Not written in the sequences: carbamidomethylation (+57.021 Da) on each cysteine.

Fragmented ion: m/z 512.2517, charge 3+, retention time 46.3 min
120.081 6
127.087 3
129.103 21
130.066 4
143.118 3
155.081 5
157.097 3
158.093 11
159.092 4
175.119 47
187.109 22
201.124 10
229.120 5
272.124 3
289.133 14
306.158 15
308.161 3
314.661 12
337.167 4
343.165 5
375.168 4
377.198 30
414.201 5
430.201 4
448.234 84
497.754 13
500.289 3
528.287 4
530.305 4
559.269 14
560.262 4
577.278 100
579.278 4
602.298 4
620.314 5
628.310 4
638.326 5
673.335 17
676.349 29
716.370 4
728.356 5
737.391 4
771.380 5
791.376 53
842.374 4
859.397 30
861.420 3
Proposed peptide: MKDLNAADVEAAMR
Reliability: highly likely, 95%
Other possibilities: none close
Mods: none | Calculated monoisotopic mass: 1533.7279 Da | Bond coverage: 10 of 13 | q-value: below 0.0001 | Organism: Brucella abortus
What each peak is: 577.278 y_5+ | 448.234 y_4+ | 791.376 y_7+ | 175.119 y_1+ | 859.397 b_8+ | 377.198 y_3+ | 676.349 y_6+ | 673.335 b_6+ | 306.158 y_2+ | 289.133 y_2-NH3+ | 559.269 y_5-H2O+ | 158.093 y_1-NH3+ | 201.124 int DL-CO | 414.201 int DLNA | 229.120 int DL | 343.165 int DLN | 375.168 b_3+ | 430.201 b_8++ | 337.167 b_6++ | 602.298 b_5+ | 842.374 b_8-NH3+ | 272.124 int EAA

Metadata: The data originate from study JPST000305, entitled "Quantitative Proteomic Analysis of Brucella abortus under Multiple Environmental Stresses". The material is from Brucella abortus. Sample conditions: strain: 104-M; material: cells. Proteins were subjected to digestion with trypsin. Acquisition was done on Q Exactive.